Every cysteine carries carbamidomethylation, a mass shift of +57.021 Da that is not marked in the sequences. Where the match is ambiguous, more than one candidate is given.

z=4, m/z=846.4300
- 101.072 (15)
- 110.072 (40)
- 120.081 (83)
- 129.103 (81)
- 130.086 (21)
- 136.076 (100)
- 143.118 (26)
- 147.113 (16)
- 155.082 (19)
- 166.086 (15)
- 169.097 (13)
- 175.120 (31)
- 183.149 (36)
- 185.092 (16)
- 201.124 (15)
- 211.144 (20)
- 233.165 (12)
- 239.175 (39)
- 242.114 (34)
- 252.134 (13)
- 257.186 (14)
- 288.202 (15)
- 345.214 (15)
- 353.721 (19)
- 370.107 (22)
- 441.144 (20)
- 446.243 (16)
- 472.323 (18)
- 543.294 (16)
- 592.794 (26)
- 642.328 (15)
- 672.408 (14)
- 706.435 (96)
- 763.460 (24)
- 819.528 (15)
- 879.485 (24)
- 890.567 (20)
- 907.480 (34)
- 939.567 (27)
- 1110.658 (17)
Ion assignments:
175.12 → y1 +R
288.20 → y2 +L
472.32 → y4 +AI
706.44 → y6 +PH
353.72 → y6^2
819.53 → y7 +L
890.57 → y8 +A
1110.66 → y10 +GY
345.21 → y6-NH3^2
110.07 → H immonium
136.08 → Y immonium
Proposed peptide: [Carbamyl]-RTTGIVMDSGDGVTHTVPIYEGYALPHAILR
Reliability: 0.60
Neutral mass: 3381.691 Da

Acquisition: The specimen is from Homo sapiens. Sample conditions: material: peripheral blood mononuclear cells; treatment: inflammatory stimulation plus dexamethasone; extract: nuclear proteins; method: Q Exactive LC-MS/MS. Peptide fragmentation: HCD.